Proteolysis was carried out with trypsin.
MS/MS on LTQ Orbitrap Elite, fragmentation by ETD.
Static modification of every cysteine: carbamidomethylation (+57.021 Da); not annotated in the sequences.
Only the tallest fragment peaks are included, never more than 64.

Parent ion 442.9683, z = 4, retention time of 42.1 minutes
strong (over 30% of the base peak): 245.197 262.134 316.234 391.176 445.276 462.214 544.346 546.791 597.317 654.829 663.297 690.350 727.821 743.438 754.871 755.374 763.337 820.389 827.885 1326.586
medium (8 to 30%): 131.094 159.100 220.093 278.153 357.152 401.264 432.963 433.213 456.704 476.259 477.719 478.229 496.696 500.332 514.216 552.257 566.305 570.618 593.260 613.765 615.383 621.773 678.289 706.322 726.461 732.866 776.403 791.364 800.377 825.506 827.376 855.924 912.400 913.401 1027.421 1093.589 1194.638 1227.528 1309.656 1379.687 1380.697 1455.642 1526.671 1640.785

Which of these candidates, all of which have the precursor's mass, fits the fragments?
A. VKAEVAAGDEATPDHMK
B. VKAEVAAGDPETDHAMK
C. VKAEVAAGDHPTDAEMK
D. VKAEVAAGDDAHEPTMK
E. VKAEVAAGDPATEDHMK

Option C, VKAEVAAGDHPTDAEMK. Matched c and z ions by option: 19 for A, 19 for B, 26 for C, 19 for D and 19 for E.

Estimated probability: 99%
Annotation:
131.094: z(1)+
245.197: c(2)+
262.134: z(2)+
278.153: y(2)+
316.234: c(3)+
391.176: z(3)+
445.276: c(4)+
456.704: z(8)++
462.214: z(4)+
478.229: y(4)+
514.216: z(9)++
544.346: c(5)+
546.791: c(11)++
593.260: y(5)+
597.317: c(12)++
613.765: z(12)++
615.383: c(6)+
654.829: c(13)++
663.297: z(13)++
678.289: z(6)+
690.350: c(14)++
727.821: z(14)++
743.438: c(8)+
754.871: c(15)++
755.374: c(15)++ M+1
763.337: z(15)++
791.364: y(7)+
820.389: c(16)++
912.400: z(8)+
913.401: z(8)+H+
1027.421: z(9)+
1227.528: z(12)+H+
1379.687: c(14)+
1380.697: c(14)+ M+1
1455.642: z(14)+H+
1526.671: z(15)+H+